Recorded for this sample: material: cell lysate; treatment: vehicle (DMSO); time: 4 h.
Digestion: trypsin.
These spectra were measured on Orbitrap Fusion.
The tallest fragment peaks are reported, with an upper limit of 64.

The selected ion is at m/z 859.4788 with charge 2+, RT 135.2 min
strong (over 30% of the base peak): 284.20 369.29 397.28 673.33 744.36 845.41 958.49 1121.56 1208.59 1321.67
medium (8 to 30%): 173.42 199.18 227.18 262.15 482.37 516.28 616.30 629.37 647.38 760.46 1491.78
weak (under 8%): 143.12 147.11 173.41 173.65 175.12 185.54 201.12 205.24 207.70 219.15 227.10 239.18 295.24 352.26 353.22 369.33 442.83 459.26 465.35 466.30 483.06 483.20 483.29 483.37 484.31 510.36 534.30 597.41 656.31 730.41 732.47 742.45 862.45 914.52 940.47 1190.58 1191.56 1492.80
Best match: LLGLISYLTAGPQESR
Probability correct: 0.99
Chemical formula: C77H128N20O24; Theoretical neutral mass: 1716.9410 Da; Bonds covered: 12 of 15; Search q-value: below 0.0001; Source protein: Ribosome-binding ATPase YchF (ychF, C0D357); Organism: [Clostridium] asparagiforme; Observed mass: 1716.943 Da
Fragment assignments: y1 = 175.12, y2 = 262.15, y5 = 616.30, y6 = 673.33, y7 = 744.36, y8 = 845.41, y9 = 958.49, y10 = 1121.56, y11 = 1208.59, y12 = 1321.67, y14 = 1491.78, b2 = 227.18, b3 = 284.20, b4 = 397.28, b5 = 510.36, b7 = 760.46, y11-H2O = 1190.58, y11-NH3 = 1191.56, b7-H2O = 742.45, a2 = 199.18, a4 = 369.29, a5 = 482.37, a7 = 732.47, IS internal = 201.12